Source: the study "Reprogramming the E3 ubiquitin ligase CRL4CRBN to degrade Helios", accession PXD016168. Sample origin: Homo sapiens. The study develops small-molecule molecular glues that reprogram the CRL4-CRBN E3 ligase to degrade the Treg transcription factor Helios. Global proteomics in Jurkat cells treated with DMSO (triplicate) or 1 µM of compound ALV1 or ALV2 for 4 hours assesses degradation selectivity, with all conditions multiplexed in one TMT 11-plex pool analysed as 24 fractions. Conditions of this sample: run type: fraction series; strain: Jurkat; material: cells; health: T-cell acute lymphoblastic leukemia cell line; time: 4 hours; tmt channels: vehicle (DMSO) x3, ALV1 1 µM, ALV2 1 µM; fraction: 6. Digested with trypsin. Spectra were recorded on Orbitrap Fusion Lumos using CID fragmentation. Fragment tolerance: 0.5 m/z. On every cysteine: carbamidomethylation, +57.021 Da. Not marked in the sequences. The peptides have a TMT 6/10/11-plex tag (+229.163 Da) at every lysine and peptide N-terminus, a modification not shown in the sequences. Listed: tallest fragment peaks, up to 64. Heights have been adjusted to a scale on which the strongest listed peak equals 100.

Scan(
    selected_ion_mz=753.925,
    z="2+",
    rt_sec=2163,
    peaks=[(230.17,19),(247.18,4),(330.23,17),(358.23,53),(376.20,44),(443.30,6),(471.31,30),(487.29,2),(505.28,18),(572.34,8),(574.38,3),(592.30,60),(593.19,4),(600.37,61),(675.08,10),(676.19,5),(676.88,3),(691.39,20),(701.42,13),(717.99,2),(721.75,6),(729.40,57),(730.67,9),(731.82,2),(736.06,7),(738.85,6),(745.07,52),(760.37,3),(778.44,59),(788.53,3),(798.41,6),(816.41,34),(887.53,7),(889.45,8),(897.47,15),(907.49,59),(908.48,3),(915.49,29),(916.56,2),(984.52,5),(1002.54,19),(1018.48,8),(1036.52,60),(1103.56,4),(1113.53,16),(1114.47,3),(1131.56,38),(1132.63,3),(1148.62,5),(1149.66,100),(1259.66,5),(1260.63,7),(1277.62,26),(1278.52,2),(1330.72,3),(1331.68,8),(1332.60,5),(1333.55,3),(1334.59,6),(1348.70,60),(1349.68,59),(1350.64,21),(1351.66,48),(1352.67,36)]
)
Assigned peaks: 376.20 = y1 | 505.28 = y2 | 592.30 = y3 | 691.39 = y4 | 778.44 = y5 | 907.49 = y6 | 1036.52 = y7 | 1149.66 = y8 | 358.23 = b1 | 471.31 = b2 | 600.37 = b3 | 729.40 = b4 | 816.41 = b5 | 915.49 = b6 | 1002.54 = b7 | 1131.56 = b8 | 487.29 = y2-H2O | 574.38 = y3-H2O | 760.37 = y5-H2O | 889.45 = y6-H2O | 1018.48 = y7-H2O | 798.41 = b5-H2O | 897.47 = b6-H2O | 984.52 = b7-H2O | 1113.53 = b8-H2O | 330.23 = a1 | 443.30 = a2 | 572.34 = a3 | 701.42 = a4 | 887.53 = a6 | 1103.56 = a8 | 745.07 = p-H2O²⁺ | 593.19 = y3 M+1 | 908.48 = y6 M+1 | 916.56 = b6 M+1
Leading candidate: QLEESVSEK (0.99)
Modified residues: only the fixed ones; Molecular formula: C59[13C]8H113N13[15N]2O23; Intensity explained: 71%; Backbone bonds with an ion: 8 of 8; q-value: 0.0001; Source protein: Chromosome-associated kinesin KIF4A (KIF4A, O95239); Protein positions: 947-955